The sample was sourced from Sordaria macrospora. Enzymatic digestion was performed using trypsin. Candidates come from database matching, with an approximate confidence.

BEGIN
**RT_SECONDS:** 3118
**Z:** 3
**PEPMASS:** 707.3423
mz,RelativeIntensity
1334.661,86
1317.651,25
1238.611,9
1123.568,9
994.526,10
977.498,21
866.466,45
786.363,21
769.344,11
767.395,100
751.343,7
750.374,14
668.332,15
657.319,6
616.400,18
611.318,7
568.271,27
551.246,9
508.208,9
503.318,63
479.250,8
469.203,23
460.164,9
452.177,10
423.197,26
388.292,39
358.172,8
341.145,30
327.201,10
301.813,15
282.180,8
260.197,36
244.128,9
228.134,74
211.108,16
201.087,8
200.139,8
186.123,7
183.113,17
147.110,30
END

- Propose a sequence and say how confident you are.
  {"LNVDGSAEPNEQVC[Trioxidation]LDKIK": "90%"}

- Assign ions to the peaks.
  y2 at 260.197; y3 at 388.292; y4 at 503.318; y5 at 616.400; y6 at 767.395; y7 at 866.466; y8 at 994.526; y9 at 1123.568; y11 at 1334.661; b2 at 228.134; b3 at 327.201; b7 at 657.319; b8 at 786.363; y6-NH3 at 750.374; y8-NH3 at 977.498; b2-NH3 at 211.108; b6-H2O at 568.271; a2 at 200.139; int AE at 201.087; int DK at 244.128; int EPN at 341.145; int PNEQ at 469.203; int C[Trioxidation]LDK at 508.208

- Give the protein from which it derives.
  HPt domain-containing protein (SMACR_06235, A0A8S8ZMH7), residues 111 to 129.